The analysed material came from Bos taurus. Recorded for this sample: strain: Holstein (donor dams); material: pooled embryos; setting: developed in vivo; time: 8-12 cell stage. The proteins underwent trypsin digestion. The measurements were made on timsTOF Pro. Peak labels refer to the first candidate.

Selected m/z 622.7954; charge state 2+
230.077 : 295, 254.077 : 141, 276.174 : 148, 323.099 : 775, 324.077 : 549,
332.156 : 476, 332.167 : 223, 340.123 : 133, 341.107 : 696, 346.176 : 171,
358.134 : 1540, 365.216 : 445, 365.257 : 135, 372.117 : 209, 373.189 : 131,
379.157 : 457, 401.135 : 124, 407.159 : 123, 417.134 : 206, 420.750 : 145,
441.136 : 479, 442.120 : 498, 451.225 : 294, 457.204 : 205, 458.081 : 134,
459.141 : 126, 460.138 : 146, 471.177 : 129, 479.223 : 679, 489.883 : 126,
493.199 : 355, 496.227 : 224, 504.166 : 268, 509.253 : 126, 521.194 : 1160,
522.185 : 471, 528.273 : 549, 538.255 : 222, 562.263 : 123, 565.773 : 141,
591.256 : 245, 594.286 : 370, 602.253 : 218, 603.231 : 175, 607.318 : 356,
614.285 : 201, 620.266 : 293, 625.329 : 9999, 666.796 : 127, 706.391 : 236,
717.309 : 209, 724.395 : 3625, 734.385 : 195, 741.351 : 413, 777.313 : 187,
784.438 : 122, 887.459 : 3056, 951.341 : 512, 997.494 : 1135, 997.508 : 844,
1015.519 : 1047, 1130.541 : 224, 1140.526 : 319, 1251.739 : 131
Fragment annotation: [(365.216, "y_3+ +AFK"), (528.273, "y_4+ +Y"), (625.329, "y_5+ +P"), (724.395, "y_6+ +V"), (887.459, "y_7+ +Y"), (1015.519, "y_8+ +Q"), (1130.541, "y_9+ +D"), (565.773, "y_9++"), (230.077, "b_2+ +ND"), (358.134, "b_3+ +Q"), (521.194, "b_4+ +Y"), (620.266, "b_5+ +V"), (717.309, "b_6+ +P"), (340.123, "b_3-H2O+"), (341.107, "b_3-NH3+"), (504.166, "b_4-NH3+"), (602.253, "b_5-H2O+"), (603.231, "b_5-NH3+"), (493.199, "a_4+"), (614.285, "precursor-NH3++"), (332.156, "internal-PYA"), (479.223, "internal-PYAF")]
Assignment: NDQYVPYAFK
Estimated confidence: very strong
Theoretical neutral mass: 1243.5873 Da | Bonds covered: 7 of 9 | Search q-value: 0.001 | Protein: Oviduct-specific glycoprotein (OVGP1, Q28042) | Location: 312-321 | Neutral mass: 1243.576 Da | Peptide ends: one end was not made by the enzyme | Stretches of unproven order: A8-K10